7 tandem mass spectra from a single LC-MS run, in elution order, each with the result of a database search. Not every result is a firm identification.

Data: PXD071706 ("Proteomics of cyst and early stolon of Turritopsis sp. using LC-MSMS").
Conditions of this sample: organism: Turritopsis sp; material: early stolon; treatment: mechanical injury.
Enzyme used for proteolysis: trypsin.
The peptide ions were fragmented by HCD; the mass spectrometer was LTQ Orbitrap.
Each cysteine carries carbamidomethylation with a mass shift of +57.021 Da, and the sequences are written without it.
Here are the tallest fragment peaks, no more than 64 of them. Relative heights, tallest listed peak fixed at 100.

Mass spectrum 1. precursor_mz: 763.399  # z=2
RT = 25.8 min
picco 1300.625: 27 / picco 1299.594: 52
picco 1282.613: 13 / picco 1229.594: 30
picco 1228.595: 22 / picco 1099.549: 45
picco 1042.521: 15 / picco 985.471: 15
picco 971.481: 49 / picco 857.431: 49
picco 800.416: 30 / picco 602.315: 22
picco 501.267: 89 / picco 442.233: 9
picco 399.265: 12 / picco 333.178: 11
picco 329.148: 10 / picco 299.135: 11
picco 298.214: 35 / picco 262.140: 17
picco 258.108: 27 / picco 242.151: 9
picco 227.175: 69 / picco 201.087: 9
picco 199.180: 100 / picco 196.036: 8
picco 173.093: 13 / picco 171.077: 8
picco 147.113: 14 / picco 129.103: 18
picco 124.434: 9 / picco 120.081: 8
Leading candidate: no reliable match

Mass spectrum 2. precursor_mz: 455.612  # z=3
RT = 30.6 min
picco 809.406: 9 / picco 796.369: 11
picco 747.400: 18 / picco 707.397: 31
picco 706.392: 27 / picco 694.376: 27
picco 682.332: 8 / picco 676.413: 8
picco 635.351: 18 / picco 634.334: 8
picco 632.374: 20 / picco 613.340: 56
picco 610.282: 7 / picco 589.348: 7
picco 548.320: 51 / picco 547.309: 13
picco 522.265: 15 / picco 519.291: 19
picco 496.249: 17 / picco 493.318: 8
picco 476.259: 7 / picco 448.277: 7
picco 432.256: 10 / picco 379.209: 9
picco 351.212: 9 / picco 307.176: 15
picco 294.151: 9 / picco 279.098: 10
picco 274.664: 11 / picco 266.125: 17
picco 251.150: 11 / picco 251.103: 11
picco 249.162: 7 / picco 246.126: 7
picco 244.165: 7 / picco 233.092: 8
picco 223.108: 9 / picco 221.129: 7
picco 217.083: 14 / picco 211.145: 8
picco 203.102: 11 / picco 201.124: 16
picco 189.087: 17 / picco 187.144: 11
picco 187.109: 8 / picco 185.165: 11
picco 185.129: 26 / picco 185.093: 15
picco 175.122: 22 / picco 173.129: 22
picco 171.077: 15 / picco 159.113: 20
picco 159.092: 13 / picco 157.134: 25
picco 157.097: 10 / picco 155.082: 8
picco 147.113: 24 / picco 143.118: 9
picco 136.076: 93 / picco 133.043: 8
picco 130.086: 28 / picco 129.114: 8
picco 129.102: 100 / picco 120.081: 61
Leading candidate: AGHLPLVKPYLR at M+1
Estimated probability: 0.99
Calculated mass: 1362.8136 Da
Share of listed intensity explained: 22%
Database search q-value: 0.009
Fragment matches:
129.114: Imm-R
136.076: Imm-Y
175.122: y1
266.125: b3
274.664: y4^2
351.212: a4
379.209: b4
448.277: b9-18^2
476.259: b5
493.318: y8^2
548.320: y4
589.348: b6
676.413: y5

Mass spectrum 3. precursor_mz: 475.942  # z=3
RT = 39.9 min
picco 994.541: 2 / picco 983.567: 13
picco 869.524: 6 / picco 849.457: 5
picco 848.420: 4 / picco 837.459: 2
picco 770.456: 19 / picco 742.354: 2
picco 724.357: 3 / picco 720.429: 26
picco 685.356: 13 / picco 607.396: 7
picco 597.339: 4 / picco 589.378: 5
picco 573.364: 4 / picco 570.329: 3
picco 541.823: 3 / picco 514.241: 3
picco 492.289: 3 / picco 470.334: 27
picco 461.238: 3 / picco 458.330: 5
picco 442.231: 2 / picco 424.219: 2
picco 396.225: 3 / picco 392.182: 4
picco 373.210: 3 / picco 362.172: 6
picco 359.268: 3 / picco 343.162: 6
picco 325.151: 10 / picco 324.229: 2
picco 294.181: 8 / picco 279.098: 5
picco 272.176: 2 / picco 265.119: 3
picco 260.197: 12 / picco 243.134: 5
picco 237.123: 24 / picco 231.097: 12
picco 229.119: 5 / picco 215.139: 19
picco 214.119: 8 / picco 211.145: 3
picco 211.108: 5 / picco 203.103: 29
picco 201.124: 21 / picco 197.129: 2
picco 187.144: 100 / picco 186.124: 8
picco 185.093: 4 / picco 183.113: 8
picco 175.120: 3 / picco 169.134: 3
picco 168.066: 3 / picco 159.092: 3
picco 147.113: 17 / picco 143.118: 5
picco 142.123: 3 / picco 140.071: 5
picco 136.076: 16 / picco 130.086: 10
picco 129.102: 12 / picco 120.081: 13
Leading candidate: TLEVNPYHPLIK at M+2
Estimated probability: 0.98
Calculated mass: 1422.7871 Da
Share of listed intensity explained: 45%
Fragment matches:
129.102: y1-18
130.086: y1-17
136.076: Imm-Y
147.113: y1
187.144: y3^2
197.129: b2-18
215.139: b2
260.197: y2
324.229: int. PLI
325.151: int. EVN-18
343.162: int. EVN
470.334: y4
607.396: y5
770.456: y6

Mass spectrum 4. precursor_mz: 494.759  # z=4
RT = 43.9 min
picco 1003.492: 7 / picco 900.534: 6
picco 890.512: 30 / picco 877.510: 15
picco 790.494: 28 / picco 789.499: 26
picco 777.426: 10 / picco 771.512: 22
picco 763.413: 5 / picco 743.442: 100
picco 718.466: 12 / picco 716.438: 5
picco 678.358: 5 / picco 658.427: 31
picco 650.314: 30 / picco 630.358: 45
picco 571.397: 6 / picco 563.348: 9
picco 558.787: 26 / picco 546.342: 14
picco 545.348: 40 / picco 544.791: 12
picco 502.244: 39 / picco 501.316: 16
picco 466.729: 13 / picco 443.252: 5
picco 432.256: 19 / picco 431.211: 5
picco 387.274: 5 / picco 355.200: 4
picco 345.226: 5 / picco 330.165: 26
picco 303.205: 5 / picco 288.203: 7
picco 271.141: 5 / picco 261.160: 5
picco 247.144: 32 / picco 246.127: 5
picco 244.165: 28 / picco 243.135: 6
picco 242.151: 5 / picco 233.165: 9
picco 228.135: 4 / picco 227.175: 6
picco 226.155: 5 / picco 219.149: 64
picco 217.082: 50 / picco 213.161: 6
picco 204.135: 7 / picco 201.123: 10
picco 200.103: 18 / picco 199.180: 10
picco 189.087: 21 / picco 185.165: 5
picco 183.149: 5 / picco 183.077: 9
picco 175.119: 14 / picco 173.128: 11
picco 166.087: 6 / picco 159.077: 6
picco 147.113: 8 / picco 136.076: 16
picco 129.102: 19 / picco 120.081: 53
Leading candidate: no peptide assigned

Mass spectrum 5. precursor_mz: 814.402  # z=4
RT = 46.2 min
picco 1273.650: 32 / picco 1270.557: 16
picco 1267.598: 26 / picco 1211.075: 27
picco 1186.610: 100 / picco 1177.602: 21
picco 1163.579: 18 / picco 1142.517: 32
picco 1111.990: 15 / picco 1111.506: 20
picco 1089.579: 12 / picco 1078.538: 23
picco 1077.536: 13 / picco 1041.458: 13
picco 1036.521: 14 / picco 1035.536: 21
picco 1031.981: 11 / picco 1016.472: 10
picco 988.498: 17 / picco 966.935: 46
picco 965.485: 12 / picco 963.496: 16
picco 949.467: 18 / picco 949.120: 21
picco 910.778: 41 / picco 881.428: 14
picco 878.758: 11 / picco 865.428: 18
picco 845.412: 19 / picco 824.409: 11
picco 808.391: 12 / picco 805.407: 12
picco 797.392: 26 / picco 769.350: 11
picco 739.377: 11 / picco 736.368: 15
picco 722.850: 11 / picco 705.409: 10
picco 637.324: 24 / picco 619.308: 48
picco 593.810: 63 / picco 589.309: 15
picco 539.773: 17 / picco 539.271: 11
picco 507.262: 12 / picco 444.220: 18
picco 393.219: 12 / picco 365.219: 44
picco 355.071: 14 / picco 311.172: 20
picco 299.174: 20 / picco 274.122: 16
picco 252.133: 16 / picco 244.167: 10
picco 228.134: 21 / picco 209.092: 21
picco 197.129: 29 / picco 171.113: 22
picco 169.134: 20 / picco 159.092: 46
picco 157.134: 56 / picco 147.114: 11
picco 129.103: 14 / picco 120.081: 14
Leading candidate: EPAINPVISICKPALDEHQTCGPYNQFR
Estimated probability: 0.90
Calculated mass: 3253.5649 Da
Share of listed intensity explained: 26%
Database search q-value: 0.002
Fragment matches:
120.081: Imm-F
209.092: b2-18
299.174: int. AIN
311.172: int. NPV
393.219: b4-18
507.262: b5-18
824.409: y6
845.412: y21^3
881.428: y7
910.778: y23^3
966.935: y16^2
1041.458: y8
1142.517: y9
1177.602: b11-17
1211.075: y20^2
1267.598: y21^2
1270.557: y10

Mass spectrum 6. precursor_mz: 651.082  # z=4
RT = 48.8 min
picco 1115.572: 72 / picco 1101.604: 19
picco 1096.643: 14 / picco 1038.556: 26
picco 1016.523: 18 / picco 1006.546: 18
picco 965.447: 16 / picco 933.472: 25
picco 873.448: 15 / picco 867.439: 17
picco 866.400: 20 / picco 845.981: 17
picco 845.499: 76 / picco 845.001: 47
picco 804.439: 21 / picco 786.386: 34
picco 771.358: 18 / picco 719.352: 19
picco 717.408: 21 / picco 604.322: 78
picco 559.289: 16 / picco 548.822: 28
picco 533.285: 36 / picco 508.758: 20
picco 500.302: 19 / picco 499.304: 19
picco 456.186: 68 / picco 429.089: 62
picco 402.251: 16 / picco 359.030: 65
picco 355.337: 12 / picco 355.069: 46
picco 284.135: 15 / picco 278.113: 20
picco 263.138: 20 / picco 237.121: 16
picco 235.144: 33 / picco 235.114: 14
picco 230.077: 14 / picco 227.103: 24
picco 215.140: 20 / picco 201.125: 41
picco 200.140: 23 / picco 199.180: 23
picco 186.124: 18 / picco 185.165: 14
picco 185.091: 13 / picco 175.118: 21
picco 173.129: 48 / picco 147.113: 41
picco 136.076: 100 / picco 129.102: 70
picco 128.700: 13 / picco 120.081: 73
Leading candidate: IGLCHGHQIVPWGDPESLAMVQR at M+1
Estimated probability: 0.90
Calculated mass: 2599.2788 Da
Share of listed intensity explained: 25%
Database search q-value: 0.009
Fragment matches:
175.118: y1
402.251: y3
456.186: int. PWGD
508.758: b9^2
533.285: y4
604.322: y5
717.408: y6
719.352: b13-18^2
804.439: y7
933.472: y8
1016.523: b9
1115.572: b10

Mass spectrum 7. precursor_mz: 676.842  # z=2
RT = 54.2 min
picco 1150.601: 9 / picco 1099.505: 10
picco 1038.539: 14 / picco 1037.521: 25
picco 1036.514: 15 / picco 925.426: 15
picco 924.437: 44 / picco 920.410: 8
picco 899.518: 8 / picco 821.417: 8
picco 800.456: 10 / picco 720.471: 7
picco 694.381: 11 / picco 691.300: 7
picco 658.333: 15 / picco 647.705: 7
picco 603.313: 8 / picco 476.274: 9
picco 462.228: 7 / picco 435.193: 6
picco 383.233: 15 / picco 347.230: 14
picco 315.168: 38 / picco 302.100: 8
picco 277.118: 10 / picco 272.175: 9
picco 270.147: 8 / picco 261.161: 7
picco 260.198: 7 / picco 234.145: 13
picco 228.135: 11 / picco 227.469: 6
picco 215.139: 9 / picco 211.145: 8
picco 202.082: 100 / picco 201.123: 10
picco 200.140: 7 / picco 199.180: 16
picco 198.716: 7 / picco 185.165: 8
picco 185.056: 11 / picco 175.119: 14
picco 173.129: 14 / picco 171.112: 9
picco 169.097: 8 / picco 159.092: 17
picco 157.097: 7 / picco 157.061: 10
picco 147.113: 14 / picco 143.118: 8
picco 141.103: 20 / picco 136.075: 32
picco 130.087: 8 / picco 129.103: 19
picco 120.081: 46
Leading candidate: KADIPSDYDSLK at M+1
Estimated probability: 0.99
Calculated mass: 1350.6667 Da
Share of listed intensity explained: 26%
Fragment matches:
129.103: y1-18
130.087: y1-17
136.075: Imm-Y
147.113: y1
200.140: b2
260.198: y2
315.168: b3
347.230: y3
924.437: y8
1037.521: y9